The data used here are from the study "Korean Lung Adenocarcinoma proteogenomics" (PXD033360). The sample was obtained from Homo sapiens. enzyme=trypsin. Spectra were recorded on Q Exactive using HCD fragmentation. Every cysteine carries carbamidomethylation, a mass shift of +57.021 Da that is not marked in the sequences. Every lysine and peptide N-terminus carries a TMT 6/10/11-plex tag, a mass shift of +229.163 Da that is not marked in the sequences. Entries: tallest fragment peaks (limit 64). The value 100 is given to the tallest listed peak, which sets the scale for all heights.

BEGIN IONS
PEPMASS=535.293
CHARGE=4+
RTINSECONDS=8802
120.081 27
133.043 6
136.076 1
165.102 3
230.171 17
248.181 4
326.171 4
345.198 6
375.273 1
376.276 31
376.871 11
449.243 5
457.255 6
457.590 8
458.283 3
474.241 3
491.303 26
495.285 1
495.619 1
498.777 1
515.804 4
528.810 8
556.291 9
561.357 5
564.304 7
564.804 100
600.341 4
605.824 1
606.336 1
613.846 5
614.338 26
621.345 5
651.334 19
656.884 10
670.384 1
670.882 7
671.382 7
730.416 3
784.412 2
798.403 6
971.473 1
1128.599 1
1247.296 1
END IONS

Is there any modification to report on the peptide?
No.

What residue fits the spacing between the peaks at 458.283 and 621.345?
The match is tyrosine (Y): gap 163.062, residue mass 163.063.

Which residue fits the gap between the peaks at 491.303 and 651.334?
A residue mass of 160.031, that of cysteine (C) with carbamidomethylation, matches the observed gap of 160.031.

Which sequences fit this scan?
{"DLYHRVDVIFCDK": "99%"}

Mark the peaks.
564.804,b7++
376.276,y1
120.081,Imm-F
614.338,b8++
491.303,y2
651.334,y3
230.171,intact tag
376.871,b7+++
556.291,b7-NH3++
671.382,b9++ isotope
670.882,b9++
345.198,b1
133.043,Imm-C(cam)
798.403,y4
621.345,b3
449.243,b5-NH3++
326.171,y3++
458.283,b2
1128.599,b7
136.076,Imm-Y
498.777,b6-NH3++
605.824,b8-NH3++